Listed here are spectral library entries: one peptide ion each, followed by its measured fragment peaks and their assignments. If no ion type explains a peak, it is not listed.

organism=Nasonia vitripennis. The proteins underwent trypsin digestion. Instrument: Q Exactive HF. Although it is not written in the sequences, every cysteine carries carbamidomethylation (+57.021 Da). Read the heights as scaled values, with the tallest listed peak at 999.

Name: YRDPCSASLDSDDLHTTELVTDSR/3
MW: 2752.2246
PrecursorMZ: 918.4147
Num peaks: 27
262.150 999 y(2)+
435.192 225 b(3)+
478.225 95 y(4)+
570.783 117 y(10)-H2O++
577.297 114 y(5)+
579.792 199 y(10)++
580.291 200 y(10)++ isotope
627.332 131 y(11)-H2O++
636.334 134 y(11)++
690.379 190 y(6)+
794.869 139 y(14)++
819.423 174 y(7)+
850.352 107 b(7)+
866.861 218 b(15)++
912.417 363 precursor-H2O+++
920.465 474 y(8)+
1021.514 748 y(9)+
1032.432 149 b(18)++
1050.484 94 b(9)+
1141.565 98 y(10)-NH3+
1158.574 256 y(10)+
1165.489 259 b(10)+
1237.547 119 b(22)-H2O++
1246.551 309 b(22)++
1367.567 166 b(12)+
1482.576 490 b(13)+
1595.665 341 b(14)+
Confidence: 99%

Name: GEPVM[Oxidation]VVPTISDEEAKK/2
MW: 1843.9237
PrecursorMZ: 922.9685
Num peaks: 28
129.102 69 y(1)-H2O+
147.113 23 y(1)+
169.133 82 int(PV-CO)
197.127 78 int(PV)
247.109 31 int(VM[Oxidation])
275.207 23 y(2)+
284.124 72 b(3)+
344.164 226 int(PVM[Oxidation])
346.177 71 int(VM[Oxidation]V)
383.190 21 b(4)+
443.231 253 int(PVM[Oxidation]V)
530.225 88 b(5)+
542.301 209 int(PVM[Oxidation]VV)
565.299 38 b(6)-CH4SO+
604.331 28 y(5)+
629.291 147 b(6)+
664.359 33 b(7)-CH4SO+
700.368 27 a(7)+
728.360 106 b(7)+
797.935 23 y(15)-CH4SO++
829.932 168 y(15)++
890.962 138 precursor-CH4SO++
1020.514 25 y(9)+
1099.542 31 y(10)-H2O+
1117.570 999 y(10)+
1216.633 231 y(11)+
1315.706 105 y(12)+
1462.725 86 y(13)+
Confidence: 99%

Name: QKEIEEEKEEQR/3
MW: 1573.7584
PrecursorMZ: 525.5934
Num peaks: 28
175.119 205 y(1)+
215.139 127 int(EI-CO)
239.150 196 b(2)-H2O+
240.134 423 b(2)-NH3+
243.133 47 int(EI)
303.178 299 y(2)+
345.183 137 y(5)++
369.178 152 b(3)-NH3+
400.698 130 y(6)-H2O++
409.704 186 y(6)++
432.221 187 y(3)+
465.218 124 y(7)-H2O++
474.226 82 y(7)++
482.258 96 b(4)-NH3+
519.589 559 precursor-H2O+++
519.920 999 precursor-NH3+++
529.739 169 y(8)-H2O++
538.747 184 y(8)++
561.263 513 y(4)+
595.288 241 y(9)++
610.318 80 b(5)-H2O+
650.806 238 y(10)-H2O++
659.811 434 y(10)++
689.356 254 y(5)+
739.362 109 b(6)-H2O+
740.346 87 b(6)-NH3+
818.397 102 y(6)+
868.398 93 b(7)-H2O+
Confidence: 99%

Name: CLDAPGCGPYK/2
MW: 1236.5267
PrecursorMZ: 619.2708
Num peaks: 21
86.097 95 immonium L/I
129.102 209 y(1)-H2O+
130.086 132 y(1)-NH3+
133.043 228 a(1)+
136.075 79 immonium Y
147.112 86 y(1)+
246.126 999 a(2)+
274.121 206 b(2)+
371.141 34 b(3)-H2O+
389.147 435 b(3)+
389.680 42 y(7)++
407.228 65 y(3)+
460.186 34 b(4)+
464.250 96 y(4)+
610.268 16 precursor-H2O++
624.277 56 y(5)+
681.299 94 y(6)+
778.354 766 y(7)+
849.394 232 y(8)+
964.417 462 y(9)+
1077.495 37 y(10)+
Confidence: 99%